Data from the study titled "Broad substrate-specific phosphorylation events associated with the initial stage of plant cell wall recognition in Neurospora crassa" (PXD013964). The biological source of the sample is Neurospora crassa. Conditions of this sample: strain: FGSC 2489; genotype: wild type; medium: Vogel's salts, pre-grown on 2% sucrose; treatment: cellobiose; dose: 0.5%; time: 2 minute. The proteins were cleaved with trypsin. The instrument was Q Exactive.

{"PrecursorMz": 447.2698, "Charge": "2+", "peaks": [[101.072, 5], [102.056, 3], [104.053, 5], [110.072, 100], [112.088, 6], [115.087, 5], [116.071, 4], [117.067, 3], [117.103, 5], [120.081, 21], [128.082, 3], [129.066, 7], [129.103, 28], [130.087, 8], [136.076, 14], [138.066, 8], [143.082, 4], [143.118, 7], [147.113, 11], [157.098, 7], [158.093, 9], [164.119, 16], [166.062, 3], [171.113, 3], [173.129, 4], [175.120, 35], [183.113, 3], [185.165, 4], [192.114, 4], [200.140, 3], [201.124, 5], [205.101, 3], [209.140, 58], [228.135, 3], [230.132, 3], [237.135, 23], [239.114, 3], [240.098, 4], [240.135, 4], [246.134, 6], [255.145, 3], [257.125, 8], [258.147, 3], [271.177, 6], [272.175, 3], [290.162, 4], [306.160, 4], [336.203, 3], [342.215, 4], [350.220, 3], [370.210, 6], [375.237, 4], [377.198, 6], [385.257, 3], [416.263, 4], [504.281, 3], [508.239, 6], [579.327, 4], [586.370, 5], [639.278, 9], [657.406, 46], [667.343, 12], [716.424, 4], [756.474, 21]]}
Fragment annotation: 175.120 (y1), 586.370 (y5), 657.406 (y6), 756.474 (y7), 237.135 (b2), 158.093 (y1-NH3), 271.177 (y2-NH3), 290.162 (b3-H2O), 209.140 (a2), 115.087 (AA-CO internal), 143.082 (AA internal), 143.118 (VA-CO internal), 171.113 (VA internal), 200.140 (NL-CO internal), 228.135 (NL internal), 257.125 (AAN internal), 370.210 (AANL internal), 110.072 (imm H), 112.088 (imm R-NH3)
Matches: {"HVAANLLR": 0.99}
Modifications: none | Elemental formula: C39H68N14O10 | Source protein: eIF-2-alpha kinase activator GCN1 (NCU05803, Q7S5P0) | Species: Neurospora crassa | Neutral mass: 892.525 Da | Order taken from the database: A4-L7